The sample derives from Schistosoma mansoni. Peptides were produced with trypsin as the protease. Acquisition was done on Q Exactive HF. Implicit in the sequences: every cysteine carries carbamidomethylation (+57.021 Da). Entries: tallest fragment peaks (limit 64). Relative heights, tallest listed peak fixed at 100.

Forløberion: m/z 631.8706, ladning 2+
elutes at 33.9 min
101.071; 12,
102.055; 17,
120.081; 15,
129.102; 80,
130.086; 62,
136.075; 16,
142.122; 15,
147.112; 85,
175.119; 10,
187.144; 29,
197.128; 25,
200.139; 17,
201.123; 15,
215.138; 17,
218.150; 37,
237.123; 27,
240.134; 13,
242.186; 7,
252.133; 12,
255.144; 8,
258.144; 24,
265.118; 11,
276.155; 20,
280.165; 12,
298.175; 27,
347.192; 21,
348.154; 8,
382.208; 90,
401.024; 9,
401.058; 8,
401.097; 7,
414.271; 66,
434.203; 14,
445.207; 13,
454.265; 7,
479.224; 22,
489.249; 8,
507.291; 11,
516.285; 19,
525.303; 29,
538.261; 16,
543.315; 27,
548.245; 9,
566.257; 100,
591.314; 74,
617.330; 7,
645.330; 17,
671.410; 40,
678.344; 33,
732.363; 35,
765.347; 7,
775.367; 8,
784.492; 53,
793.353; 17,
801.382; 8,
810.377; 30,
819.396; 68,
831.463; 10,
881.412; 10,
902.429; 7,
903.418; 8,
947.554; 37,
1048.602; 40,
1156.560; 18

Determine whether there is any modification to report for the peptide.
No, none to report.

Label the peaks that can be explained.
y(1) +K at 147.112, y(2) +A at 218.150, y(4) +PV at 414.271, y(5) +E at 543.315, y(6) +K at 671.410, y(7) +L at 784.492, y(8) +Y at 947.554, y(9) +T at 1048.602, b(2) +LT at 215.138, y(1)-H2O at 129.102, y(1)-NH3 at 130.086, y(2)-H2O at 200.139, y(2)-NH3 at 201.123, y(5)-H2O at 525.303, b(2)-H2O at 197.128, b(3)-H2O at 298.175, b(7)-H2O at 831.463, a(2) at 187.144, KEPV internal at 454.265, imm(E) at 102.055, imm(Y) at 136.075

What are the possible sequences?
{"LTTYLKEPVAK": "almost certain"}

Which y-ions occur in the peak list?
y1, y2, y4, y5, y6, y7, y8 and y9.

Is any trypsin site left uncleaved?
The count is 1, after K6.

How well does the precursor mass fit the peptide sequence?
Theoretical m/z = 631.8714, thus error = -1.2 ppm.